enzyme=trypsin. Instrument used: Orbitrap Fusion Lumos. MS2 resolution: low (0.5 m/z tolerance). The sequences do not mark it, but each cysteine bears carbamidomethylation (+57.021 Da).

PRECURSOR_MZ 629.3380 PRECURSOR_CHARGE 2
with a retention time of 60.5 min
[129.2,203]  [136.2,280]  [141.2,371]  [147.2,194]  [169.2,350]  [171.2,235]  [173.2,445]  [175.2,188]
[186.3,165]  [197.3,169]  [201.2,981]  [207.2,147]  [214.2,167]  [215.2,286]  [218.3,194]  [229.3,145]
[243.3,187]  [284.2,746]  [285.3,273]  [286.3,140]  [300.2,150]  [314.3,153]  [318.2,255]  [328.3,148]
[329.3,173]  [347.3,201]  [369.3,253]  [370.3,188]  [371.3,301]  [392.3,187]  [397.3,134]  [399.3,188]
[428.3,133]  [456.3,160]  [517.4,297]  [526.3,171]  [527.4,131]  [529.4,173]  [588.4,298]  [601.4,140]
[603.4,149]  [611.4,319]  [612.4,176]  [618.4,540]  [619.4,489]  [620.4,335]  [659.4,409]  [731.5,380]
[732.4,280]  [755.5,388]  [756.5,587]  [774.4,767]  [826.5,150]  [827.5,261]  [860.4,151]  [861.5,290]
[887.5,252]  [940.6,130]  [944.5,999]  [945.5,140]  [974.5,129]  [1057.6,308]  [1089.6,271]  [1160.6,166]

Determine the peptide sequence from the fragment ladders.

A neutral mass of 1256.661 Da follows from the precursor at m/z 629.3380 with charge 2+.

The y-ion series, read from the C-terminus, with a start of 19.018 (water plus a proton):
y1 147.2: +128.2 = K/Q
y2 218.3: +71.1 = A
y3 347.3: +129.0 = E
y5 517.4: +170.1 = a gap consistent with A + V, or G + L/I
y6 588.4: +71.0 = A
y7 659.4: +71.0 = A
y8 774.4: +115.0 = D
y9 887.5: +113.1 = L/I
y10 944.5: +57.0 = G
y11 1057.6: +113.1 = L/I
Step from the last y ion to MH+: 200.1 = a gap consistent with A + E, or L/I + S, or T + V

For the b series, read from the N-terminus and start from a proton (1.007):
b2 201.2: +200.2 = a gap consistent with A + E, or L/I + S, or T + V
b3 314.3: +113.1 = L/I
b4 371.3: +57.0 = G

Combined: (200.2 Da)LGLDAA(170.1 Da)EA(K/Q). These steps give only the mass of each gap. Any L could be I.

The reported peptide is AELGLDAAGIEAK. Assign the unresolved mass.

200.2: AE, 200.080 by calculation
170.1: GI, 170.106 by calculation
Total: 1256.661 Da calculated, 1256.661 Da from the precursor.

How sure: 0.99
Ion assignments: y1-H2O 129.2; y1 147.2; a2 173.2; b2 201.2; y2 218.3; b3 314.3; y3-H2O 329.3; y3 347.3; b4 371.3; a5 456.3; y5 517.4; y11 2+ 529.4; y6 588.4; y7 659.4; y8 774.4; y9 887.5; y10 944.5; y10 isotope 945.5; y11 1057.6